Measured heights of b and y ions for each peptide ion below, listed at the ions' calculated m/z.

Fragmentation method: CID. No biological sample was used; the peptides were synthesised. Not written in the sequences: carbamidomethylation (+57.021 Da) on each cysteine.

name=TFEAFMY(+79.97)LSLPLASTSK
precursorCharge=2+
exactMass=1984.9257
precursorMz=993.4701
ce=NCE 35
422.225 (5) y4
449.203 (3) b4
452.261 (1) y9 2+
493.262 (3) y5
596.271 (3) b5
606.346 (2) y6
630.318 (3) y11 2+
703.398 (100) y7
727.312 (5) b6
769.372 (1) y13 2+
804.891 (3) y14 2+
816.483 (42) y8
869.412 (3) y15 2+
903.515 (29) y9
942.946 (2) y16 2+
970.342 (15) b7
1016.599 (19) y10
1083.426 (13) b8
1170.458 (20) b9
1259.628 (19) y11
1283.542 (22) b10
1390.669 (15) y12
1537.737 (13) y13
1564.716 (3) b13
1608.774 (3) y14
//

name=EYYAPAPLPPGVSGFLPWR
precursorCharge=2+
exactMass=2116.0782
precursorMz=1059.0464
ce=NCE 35
456.177 (3) b3
458.251 (13) y3
509.777 (1) y9 2+
527.214 (4) b4
558.303 (1) y10 2+
571.335 (5) y4
606.830 (30) y11 2+
624.266 (1) b5
695.304 (6) b6
711.898 (11) y13 2+
718.404 (1) y5
747.417 (3) y14 2+
775.425 (5) y6
792.356 (1) b7
795.943 (51) y15 2+
831.462 (27) y16 2+
862.457 (13) y7
905.440 (27) b8
912.993 (4) y17 2+
961.525 (2) y8
994.525 (2) y18 2+
1002.493 (2) b9
1018.547 (4) y9
1115.600 (8) y10
1212.652 (100) y11
1255.636 (5) b12
1325.736 (2) y12
1342.668 (2) b13
1422.789 (38) y13
1493.826 (3) y14
1546.758 (2) b15
1590.879 (24) y15
1659.842 (9) b16
1661.916 (2) y16
1942.974 (1) b18
//

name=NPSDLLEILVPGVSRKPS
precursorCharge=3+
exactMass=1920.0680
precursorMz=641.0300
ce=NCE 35
203.103 (3) y2
212.103 (4) b2
365.714 (1) y7 2+
414.162 (100) b4
463.775 (33) y9 2+
520.317 (25) y10 2+
527.246 (5) b5
574.331 (5) y5
576.859 (36) y11 2+
641.380 (3) y12 2+
673.399 (3) y6
697.922 (73) y13 2+
730.421 (8) y7
754.464 (33) y14 2+
769.373 (8) b7
795.946 (3) b15 2+
811.977 (75) y15 2+
827.473 (97) y8
855.493 (77) y16 2+
859.994 (4) b16 2+
882.457 (16) b8
904.020 (10) y17 2+
926.542 (4) y9
995.541 (15) b9
1039.626 (1) y10
1094.609 (8) b10
//

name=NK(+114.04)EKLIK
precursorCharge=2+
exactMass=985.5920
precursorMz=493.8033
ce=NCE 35
147.113 (16) y1
251.192 (3) y4 2+
260.197 (17) y2
307.666 (2) b4 2+
357.188 (24) b2
364.208 (10) b5 2+
373.281 (13) y3
420.751 (14) b6 2+
436.782 (100) y6 2+
501.376 (11) y4
614.326 (11) b4
630.419 (72) y5
727.410 (32) b5
840.494 (74) b6
872.556 (4) y6
//

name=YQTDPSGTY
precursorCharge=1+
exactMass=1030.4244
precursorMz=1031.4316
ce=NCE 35
508.204 (5) b4
524.235 (100) y5
605.257 (2) b5
639.262 (16) y6
692.289 (8) b6
740.310 (22) y7
749.310 (20) b7
850.358 (97) b8
868.368 (2) y8
//

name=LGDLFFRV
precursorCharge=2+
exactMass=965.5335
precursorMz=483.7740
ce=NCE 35
171.113 (8) b2
274.187 (14) y2
286.140 (38) b3
398.721 (5) y6 2+
399.224 (34) b4
421.256 (64) y3
425.235 (98) b7 2+
427.232 (3) y7 2+
546.292 (29) b5
568.324 (100) y4
681.408 (20) y5
693.361 (7) b6
796.435 (26) y6
849.462 (8) b7
853.457 (17) y7
//

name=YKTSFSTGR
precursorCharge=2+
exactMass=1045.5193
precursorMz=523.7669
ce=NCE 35
292.166 (34) b2
314.160 (5) b5 2+
333.188 (4) y3
393.213 (7) b3
420.220 (8) y4
442.235 (11) y8 2+
480.245 (2) b4
567.289 (8) y5
627.314 (3) b5
654.321 (23) y6
755.368 (100) y7
//

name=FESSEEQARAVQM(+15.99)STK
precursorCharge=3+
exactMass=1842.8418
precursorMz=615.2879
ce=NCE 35
277.118 (8) b2
568.298 (2) y10 2+
632.819 (3) y11 2+
697.341 (3) y12 2+
740.857 (9) y13 2+
784.373 (100) y14 2+
848.894 (7) y15 2+
//